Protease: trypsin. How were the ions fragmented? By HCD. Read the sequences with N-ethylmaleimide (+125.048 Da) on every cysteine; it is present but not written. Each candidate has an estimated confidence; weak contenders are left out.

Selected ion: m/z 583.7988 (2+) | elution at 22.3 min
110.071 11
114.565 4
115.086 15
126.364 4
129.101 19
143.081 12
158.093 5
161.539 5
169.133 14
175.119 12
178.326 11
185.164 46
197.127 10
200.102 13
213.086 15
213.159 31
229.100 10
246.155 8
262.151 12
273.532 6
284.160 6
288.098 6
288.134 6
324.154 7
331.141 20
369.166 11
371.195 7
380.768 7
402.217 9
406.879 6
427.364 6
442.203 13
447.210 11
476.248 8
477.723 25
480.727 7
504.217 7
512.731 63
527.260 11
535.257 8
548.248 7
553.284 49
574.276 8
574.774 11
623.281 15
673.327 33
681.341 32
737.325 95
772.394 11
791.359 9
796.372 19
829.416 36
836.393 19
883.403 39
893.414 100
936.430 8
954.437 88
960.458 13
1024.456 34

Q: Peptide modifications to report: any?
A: No modifications to list.

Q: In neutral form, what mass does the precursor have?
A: Taking the proton mass 1.00728 off the m/z and then multiplying by 2 gives 1165.583 Da.

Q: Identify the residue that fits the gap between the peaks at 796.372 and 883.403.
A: The difference is 87.031, which corresponds to serine (S), residue mass 87.032.

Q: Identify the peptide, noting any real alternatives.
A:
- LVASDGAPSHGR, 99%

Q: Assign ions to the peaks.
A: 175.119 is y(1)+, 553.284 is y(5)+, 681.341 is y(7)+, 796.372 is y(8)+, 883.403 is y(9)+, 442.203 is y(9)++, 954.437 is y(10)+, 477.723 is y(10)++, 527.260 is y(11)++, 213.159 is b(2)+, 158.093 is y(1)-NH3+, 936.430 is y(10)-H2O+, 185.164 is a(2)+, 110.071 is Imm-H

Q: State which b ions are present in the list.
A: b2.

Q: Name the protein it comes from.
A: DNA-directed RNA polymerases I and III subunit RPAC1 (FGENESH: predicted gene_13.171, A0A0K3CPU6, Rhodotorula toruloides), residues 418 to 429; number of other genes with the same peptide: 1.

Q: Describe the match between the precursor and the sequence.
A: A theoretical m/z of 583.7993 puts the error at -0.8 ppm.